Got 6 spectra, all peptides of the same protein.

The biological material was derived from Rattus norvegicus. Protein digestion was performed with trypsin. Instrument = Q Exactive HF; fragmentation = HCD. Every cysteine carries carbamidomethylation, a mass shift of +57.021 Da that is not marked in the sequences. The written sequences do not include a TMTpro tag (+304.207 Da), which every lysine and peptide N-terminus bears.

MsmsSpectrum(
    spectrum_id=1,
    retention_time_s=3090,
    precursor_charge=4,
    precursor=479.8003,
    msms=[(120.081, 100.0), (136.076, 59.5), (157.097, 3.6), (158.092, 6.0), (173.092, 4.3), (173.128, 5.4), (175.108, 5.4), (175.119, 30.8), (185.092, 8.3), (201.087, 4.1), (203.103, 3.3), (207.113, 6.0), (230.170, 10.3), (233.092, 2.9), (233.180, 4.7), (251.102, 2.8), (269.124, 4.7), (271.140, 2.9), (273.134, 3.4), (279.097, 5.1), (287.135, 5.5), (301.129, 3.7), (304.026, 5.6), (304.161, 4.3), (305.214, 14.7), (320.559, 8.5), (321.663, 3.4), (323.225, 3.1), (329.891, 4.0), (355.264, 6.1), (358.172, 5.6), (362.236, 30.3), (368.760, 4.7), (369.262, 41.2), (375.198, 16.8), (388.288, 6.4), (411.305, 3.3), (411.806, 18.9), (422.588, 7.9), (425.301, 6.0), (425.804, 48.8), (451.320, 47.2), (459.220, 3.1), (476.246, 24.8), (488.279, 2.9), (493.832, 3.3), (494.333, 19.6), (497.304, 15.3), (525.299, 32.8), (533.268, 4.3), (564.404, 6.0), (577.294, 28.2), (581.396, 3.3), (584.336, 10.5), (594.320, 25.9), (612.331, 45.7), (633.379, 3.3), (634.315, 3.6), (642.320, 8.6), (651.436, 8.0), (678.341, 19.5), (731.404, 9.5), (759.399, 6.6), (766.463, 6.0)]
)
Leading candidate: KIHYDSIK
Certainty: 99%
Ions assigned: 451.320 is y1; 564.404 is y2; 651.436 is y3; 766.463 is y4; 369.262 is b1(2+); 425.804 is b2(2+); 494.333 is b3(2+); 329.891 is b3(3+); 633.379 is b5(2+); 422.588 is b5(3+); 136.076 is imm Y; 305.214 is cleaved tag

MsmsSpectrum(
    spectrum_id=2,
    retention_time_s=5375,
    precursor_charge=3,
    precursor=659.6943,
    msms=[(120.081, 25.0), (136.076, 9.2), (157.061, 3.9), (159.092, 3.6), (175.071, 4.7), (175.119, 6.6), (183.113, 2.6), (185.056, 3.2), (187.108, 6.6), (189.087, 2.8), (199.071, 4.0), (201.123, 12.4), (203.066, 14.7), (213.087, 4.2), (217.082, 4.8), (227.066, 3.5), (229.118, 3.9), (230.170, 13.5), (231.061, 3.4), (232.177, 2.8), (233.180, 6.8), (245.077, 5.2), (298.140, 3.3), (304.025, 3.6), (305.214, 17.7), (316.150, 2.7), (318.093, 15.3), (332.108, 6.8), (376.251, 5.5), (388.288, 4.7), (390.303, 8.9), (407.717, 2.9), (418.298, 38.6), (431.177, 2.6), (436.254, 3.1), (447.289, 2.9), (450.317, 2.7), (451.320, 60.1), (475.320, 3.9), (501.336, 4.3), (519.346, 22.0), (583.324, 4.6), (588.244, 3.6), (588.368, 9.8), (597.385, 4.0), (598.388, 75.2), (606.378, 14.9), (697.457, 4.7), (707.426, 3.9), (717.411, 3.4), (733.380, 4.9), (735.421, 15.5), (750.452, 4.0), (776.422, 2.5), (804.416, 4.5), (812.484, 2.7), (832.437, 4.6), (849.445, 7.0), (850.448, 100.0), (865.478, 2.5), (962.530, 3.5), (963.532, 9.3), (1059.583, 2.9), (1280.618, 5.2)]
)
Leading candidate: LTSEDLSDDVFK
Certainty: 99%
Ions assigned: 451.320 is y1; 598.388 is y2; 697.457 is y3; 812.484 is y4; 418.298 is b1; 519.346 is b2; 606.378 is b3; 735.421 is b4; 850.448 is b5; 963.532 is b6; 1280.618 is b9; 501.336 is b2-H2O; 588.368 is b3-H2O; 717.411 is b4-H2O; 832.437 is b5-H2O; 390.303 is a1; 707.426 is a4; 175.071 is int SD-CO; 183.113 is int LS-H2O; 185.056 is int SD-H2O; 189.087 is int TS; 199.071 is int SE-H2O; 201.123 is int LS; 203.066 is int SD; 217.082 is int SE; 227.066 is int ED-H2O; 229.118 is int DL; 231.061 is int DD; 245.077 is int ED; 298.140 is int DLS-H2O; 316.150 is int DLS; 318.093 is int SDD; 332.108 is int SED; 431.177 is int DLSD; 120.081 is imm F; 305.214 is cleaved tag

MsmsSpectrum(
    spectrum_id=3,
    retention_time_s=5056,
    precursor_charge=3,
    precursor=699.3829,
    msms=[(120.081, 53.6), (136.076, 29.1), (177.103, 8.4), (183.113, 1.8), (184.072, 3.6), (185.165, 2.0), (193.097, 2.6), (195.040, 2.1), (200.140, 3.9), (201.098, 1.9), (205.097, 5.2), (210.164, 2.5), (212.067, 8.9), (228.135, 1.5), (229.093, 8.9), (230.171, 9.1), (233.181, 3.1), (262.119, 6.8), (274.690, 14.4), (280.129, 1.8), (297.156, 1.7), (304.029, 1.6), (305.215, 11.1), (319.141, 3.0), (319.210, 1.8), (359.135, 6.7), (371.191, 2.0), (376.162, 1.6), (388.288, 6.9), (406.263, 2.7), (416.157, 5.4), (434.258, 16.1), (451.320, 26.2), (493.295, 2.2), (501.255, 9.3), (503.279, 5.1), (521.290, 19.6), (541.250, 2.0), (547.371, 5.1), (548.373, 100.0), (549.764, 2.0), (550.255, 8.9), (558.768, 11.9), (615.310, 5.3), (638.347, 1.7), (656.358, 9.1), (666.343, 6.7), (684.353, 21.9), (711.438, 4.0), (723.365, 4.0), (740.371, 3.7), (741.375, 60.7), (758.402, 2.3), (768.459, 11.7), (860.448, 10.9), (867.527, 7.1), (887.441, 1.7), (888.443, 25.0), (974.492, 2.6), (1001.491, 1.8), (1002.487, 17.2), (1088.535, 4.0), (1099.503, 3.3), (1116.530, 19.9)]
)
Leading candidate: ESYGFNNIVGYPK
Certainty: 99%
Ions assigned: 451.320 is y1; 548.373 is y2; 274.690 is y2(2+); 711.438 is y3; 768.459 is y4; 867.527 is y5; 434.258 is b1; 521.290 is b2; 684.353 is b3; 741.375 is b4; 888.443 is b5; 1002.487 is b6; 1116.530 is b7; 503.279 is b2-H2O; 666.343 is b3-H2O; 723.365 is b4-H2O; 1099.503 is b7-NH3; 406.263 is a1; 493.295 is a2; 656.358 is a3; 860.448 is a5; 974.492 is a6; 1088.535 is a7; 177.103 is int GF-CO; 200.140 is int NI-CO; 201.098 is int NN-CO; 205.097 is int GF; 228.135 is int NI; 229.093 is int NN; 262.119 is int FN; 319.141 is int GFN; 376.162 is int FNN; 120.081 is imm F; 136.076 is imm Y; 305.215 is cleaved tag

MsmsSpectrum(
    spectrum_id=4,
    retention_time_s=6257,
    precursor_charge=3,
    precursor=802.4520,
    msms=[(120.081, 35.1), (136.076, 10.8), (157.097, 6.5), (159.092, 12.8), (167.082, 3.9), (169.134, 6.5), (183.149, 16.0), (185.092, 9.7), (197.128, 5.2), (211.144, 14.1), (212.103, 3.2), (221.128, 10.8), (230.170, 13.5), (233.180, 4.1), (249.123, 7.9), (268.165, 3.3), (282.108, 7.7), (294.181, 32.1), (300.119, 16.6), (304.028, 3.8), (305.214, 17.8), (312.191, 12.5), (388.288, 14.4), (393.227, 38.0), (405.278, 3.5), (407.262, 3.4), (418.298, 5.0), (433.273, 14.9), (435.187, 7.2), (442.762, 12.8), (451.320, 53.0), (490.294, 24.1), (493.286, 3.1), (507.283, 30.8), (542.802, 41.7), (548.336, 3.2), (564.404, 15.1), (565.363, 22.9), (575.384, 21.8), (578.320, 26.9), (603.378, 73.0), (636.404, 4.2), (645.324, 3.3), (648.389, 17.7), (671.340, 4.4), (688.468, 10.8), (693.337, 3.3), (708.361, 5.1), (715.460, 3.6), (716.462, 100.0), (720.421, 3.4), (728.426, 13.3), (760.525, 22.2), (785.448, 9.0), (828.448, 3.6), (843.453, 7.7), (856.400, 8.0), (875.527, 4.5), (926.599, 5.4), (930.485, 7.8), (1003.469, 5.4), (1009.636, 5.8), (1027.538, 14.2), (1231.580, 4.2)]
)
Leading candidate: ITEHVEAAMEMVPVLK
Certainty: 99%
Ions assigned: 451.320 is y1; 564.404 is y2; 760.525 is y4; 418.298 is b1; 648.389 is b3; 785.448 is b4; 393.227 is b4(2+); 442.762 is b5(2+); 507.283 is b6(2+); 542.802 is b7(2+); 578.320 is b8(2+); 708.361 is b10(2+); 305.214 is cleaved tag

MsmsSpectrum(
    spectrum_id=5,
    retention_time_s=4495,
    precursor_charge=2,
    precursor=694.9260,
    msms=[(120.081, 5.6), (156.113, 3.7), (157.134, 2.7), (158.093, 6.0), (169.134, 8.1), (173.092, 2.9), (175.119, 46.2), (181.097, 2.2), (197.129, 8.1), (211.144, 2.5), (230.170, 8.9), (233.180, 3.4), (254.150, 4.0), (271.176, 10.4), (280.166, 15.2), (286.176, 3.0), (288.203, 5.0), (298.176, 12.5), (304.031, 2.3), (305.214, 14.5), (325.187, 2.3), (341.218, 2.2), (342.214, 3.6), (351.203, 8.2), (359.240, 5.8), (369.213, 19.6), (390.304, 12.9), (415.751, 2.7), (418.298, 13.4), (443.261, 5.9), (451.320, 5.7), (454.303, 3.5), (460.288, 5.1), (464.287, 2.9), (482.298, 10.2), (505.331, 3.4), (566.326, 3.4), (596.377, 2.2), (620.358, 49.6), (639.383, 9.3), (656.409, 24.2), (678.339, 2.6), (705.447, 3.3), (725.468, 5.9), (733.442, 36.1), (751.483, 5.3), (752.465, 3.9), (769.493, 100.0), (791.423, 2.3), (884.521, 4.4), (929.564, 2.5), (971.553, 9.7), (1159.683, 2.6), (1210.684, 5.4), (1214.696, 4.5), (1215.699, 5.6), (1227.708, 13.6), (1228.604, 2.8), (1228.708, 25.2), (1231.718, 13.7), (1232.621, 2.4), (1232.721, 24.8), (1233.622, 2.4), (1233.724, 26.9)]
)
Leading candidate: ISDIPVTAIR
Certainty: 99%
Ions assigned: 175.119 is y1; 288.203 is y2; 359.240 is y3; 460.288 is y4; 656.409 is y6; 769.493 is y7; 884.521 is y8; 971.553 is y9; 418.298 is b1; 505.331 is b2; 620.358 is b3; 733.442 is b4; 929.564 is b6; 158.093 is y1-NH3; 271.176 is y2-NH3; 342.214 is y3-NH3; 443.261 is y4-NH3; 639.383 is y6-NH3; 751.483 is y7-H2O; 752.465 is y7-NH3; 390.304 is a1; 705.447 is a4; 169.134 is int PV-CO; 173.092 is int TA; 197.129 is int PV; 211.144 is int IP; 280.166 is int PVT-H2O; 286.176 is int TAI; 298.176 is int PVT; 369.213 is int PVTA; 482.298 is int PVTAI; 305.214 is cleaved tag

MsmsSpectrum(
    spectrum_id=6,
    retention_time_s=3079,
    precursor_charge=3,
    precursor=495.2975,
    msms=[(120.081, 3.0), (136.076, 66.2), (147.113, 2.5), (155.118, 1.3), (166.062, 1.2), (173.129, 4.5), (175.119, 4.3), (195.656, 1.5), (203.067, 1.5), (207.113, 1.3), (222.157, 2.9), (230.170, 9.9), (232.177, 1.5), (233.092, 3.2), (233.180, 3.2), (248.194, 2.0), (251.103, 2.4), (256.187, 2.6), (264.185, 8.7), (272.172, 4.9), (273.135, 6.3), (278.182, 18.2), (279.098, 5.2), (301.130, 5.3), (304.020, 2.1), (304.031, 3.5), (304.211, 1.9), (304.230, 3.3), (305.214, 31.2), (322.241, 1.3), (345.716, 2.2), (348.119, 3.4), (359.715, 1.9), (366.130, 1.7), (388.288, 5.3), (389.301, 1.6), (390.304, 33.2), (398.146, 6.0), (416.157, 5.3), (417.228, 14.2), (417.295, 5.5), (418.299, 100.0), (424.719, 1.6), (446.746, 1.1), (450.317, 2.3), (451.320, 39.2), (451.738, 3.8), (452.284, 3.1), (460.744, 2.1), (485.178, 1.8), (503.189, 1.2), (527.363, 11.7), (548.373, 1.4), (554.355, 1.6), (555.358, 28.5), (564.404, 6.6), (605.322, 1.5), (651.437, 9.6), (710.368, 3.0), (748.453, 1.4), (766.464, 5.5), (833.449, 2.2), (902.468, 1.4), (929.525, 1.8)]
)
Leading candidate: IHYDSIK
Certainty: 99%
Ions assigned: 451.320 is y1; 564.404 is y2; 651.437 is y3; 766.464 is y4; 929.525 is y5; 418.299 is b1; 555.358 is b2; 278.182 is b2(2+); 359.715 is b3(2+); 833.449 is b4; 417.228 is b4(2+); 460.744 is b5(2+); 748.453 is y4-H2O; 902.468 is b5-H2O; 451.738 is b5-H2O(2+); 390.304 is a1; 527.363 is a2; 203.067 is int DS; 251.103 is int YD-CO; 273.135 is int HY-CO; 279.098 is int YD; 301.130 is int HY; 348.119 is int YDS-H2O; 366.130 is int YDS; 416.157 is int HYD; 503.189 is int HYDS; 136.076 is imm Y; 305.214 is cleaved tag

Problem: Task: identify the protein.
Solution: Dimethylglycine dehydrogenase, mitochondrial (Dmgdh, Q63342).

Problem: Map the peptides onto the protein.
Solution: KIHYDSIK (100-107), IHYDSIK (101-107), ITEHVEAAMEMVPVLK (338-353), ESYGFNNIVGYPK (440-452), LTSEDLSDDVFK (637-648), ISDIPVTAIR (657-666).

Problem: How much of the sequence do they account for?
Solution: 59/857 residues (7%).